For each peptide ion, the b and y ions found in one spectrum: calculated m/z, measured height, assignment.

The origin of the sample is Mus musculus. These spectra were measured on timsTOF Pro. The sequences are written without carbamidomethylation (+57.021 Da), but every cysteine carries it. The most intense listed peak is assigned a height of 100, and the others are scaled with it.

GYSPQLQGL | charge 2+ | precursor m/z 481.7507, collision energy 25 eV
```text
308.124	56 [b3]
533.235	58 [b5]
558.325	58 [y5]
646.320	45 [b6]
655.377	73 [y6]
742.409	100 [y7]
774.378	56 [b7]
```

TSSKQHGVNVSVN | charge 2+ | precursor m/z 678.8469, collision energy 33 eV
```text
319.161	92 [y3]
532.273	100 [y5]
669.331	99 [b6]
688.362	56 [y7]
726.353	80 [b7]
825.421	73 [y8]
939.464	51 [b9]
1038.533	45 [b10]
```

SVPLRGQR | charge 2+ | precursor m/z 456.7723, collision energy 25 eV
```text
303.178	17 [y2]
360.199	25 [y3]
397.245	12 [b4]
516.300	9 [y4]
553.346	23 [b5]
610.367	29 [b6]
629.384	21 [y5]
726.437	100 [y6]
738.426	31 [b7]
825.505	19 [y7]
```

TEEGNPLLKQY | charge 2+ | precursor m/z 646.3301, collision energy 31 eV
```text
310.140	54 [y2]
360.140	92 [b3]
417.162	99 [b4]
438.235	77 [y3]
531.205	71 [b5]
551.319	80 [y4]
664.403	75 [y5]
741.341	30 [b7]
761.456	65 [y6]
854.425	35 [b8]
875.499	41 [y7]
932.520	62 [y8]
982.520	62 [b9]
1061.563	100 [y9]
```